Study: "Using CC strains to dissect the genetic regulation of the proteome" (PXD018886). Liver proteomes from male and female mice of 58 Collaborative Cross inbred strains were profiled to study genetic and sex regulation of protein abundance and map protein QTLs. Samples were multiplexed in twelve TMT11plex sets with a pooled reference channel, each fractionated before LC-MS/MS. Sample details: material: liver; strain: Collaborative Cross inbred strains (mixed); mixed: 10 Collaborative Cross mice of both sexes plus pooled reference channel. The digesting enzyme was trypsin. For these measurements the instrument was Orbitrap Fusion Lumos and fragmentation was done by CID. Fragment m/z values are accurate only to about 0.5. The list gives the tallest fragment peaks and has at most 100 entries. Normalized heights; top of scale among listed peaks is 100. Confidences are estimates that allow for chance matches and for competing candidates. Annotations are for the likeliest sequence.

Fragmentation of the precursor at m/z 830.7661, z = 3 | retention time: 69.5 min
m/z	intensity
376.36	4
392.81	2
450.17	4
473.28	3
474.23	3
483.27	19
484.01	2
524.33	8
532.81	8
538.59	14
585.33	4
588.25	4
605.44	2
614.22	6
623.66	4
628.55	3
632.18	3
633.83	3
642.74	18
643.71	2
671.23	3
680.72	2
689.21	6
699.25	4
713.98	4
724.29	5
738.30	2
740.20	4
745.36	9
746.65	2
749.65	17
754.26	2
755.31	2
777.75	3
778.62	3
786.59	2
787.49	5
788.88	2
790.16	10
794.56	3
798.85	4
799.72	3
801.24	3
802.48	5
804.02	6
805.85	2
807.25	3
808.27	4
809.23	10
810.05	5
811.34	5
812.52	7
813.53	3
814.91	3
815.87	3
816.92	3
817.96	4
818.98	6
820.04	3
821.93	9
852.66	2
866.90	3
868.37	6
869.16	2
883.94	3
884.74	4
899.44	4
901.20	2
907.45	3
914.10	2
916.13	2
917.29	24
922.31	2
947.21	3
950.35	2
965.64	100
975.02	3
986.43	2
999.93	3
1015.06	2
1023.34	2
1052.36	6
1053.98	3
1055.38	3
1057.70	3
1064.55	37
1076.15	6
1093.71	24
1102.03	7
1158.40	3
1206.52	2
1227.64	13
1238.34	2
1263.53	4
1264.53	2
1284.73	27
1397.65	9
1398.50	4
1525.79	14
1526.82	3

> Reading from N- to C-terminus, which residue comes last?
Residue: arginine (R).

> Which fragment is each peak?
* 483.27 = y9^2
* 524.33 = y4
* 532.81 = b7^2
* 538.59 = y10-H2O^2
* 588.25 = b3
* 713.98 = y13^2
* 787.49 = y14^2
* 802.48 = b5
* 899.44 = b6-H2O
* 917.29 = b6
* 965.64 = y9
* 1064.55 = b7
* 1093.71 = y10
* 1227.64 = b8
* 1284.73 = b9
* 1397.65 = b10
* 1398.50 = b10 M+1
* 1525.79 = b11
* 1526.82 = b11 M+1

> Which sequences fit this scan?
[+229.1629]-DDQTLDFYGIQPGSTVHVLR [99%]

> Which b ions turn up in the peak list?
b3, b5, b6, b7, b8, b9, b10 and b11.

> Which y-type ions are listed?
y4, y9, y10, y13 and y14.

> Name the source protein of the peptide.
Ubiquitin-like protein 7 (Ubl7, Q91W67), residues 72 to 91.

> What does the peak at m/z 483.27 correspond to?
The signal at m/z 483.27 corresponds to y9^2, namely the last 9 residues (PGSTVHVLR), charge 2+.